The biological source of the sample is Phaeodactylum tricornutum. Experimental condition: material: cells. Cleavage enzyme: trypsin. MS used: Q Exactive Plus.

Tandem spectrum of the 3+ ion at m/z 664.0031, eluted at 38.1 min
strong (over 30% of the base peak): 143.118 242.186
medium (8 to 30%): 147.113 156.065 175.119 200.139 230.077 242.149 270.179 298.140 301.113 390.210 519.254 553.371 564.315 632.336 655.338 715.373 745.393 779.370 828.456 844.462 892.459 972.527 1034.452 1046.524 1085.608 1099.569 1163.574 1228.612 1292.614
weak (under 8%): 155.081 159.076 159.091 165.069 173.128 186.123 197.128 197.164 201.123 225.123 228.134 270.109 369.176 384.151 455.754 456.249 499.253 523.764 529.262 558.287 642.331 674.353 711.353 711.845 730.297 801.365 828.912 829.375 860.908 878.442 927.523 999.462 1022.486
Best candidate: (cam)-IVNDAKEGDVIM(ox)LENTR
How sure: 0.70
Peak identities: 143.118 is a1, 175.119 is y1, 242.186 is a2, 270.179 is b2, 301.113 is internal NDA, 390.210 is y3, 499.253 is b4, 519.254 is y4, 632.336 is y5, 715.373 is y6-CH4SO, 779.370 is y6, 828.456 is y7-CH4SO, 828.912 is y15-CH4SO 2+, 860.908 is y15 2+, 892.459 is y7, 927.523 is y8-CH4SO, 999.462 is b9, 1099.569 is y10-CH4SO, 1163.574 is y10, 1228.612 is y11-CH4SO, 1292.614 is y11